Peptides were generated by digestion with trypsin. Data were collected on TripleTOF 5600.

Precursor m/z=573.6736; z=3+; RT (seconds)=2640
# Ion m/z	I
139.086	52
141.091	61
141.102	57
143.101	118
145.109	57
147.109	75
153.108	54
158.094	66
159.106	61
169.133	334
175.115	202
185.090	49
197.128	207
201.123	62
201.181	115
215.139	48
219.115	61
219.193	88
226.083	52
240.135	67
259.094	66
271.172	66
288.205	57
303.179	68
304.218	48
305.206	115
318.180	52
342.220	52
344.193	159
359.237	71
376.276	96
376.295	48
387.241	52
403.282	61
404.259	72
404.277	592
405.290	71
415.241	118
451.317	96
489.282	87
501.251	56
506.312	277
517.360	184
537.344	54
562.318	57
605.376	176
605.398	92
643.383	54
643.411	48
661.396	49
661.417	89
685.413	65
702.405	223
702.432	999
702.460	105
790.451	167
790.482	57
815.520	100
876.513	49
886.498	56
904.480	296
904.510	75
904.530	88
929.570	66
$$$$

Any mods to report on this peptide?
Yes, an iTRAQ 8-plex tag on the N-terminus.

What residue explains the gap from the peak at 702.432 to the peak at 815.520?
The spacing comes out at 113.088. That corresponds to leucine or isoleucine (L/I), residue mass 113.084.

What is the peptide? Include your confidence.
[iTRAQ8plex]-VLGSENLPVFALR, 0.99

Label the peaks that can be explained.
| m/z | ion |
|---|---|
| 288.205 | y2 |
| 359.237 | y3 |
| 506.312 | y4 |
| 605.376 | y5 |
| 702.432 | y6 |
| 815.520 | y7 |
| 929.570 | y8 |
| 404.277 | b1 |
| 517.360 | b2 |
| 661.417 | b4 |
| 790.451 | b5 |
| 904.510 | b6 |
| 158.094 | y1-NH3 |
| 271.172 | y2-NH3 |
| 342.220 | y3-NH3 |
| 489.282 | y4-NH3 |
| 685.413 | y6-NH3 |
| 643.411 | b4-H2O |
| 886.498 | b6-H2O |
| 876.513 | a6 |
| 169.133 | internal PV-CO |
| 197.128 | internal PV |
| 219.115 | internal FA |
| 318.180 | internal VFA |

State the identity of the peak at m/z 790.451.
The signal at m/z 790.451 is annotated b5: the first 5 residues (VLGSE), charge 1+.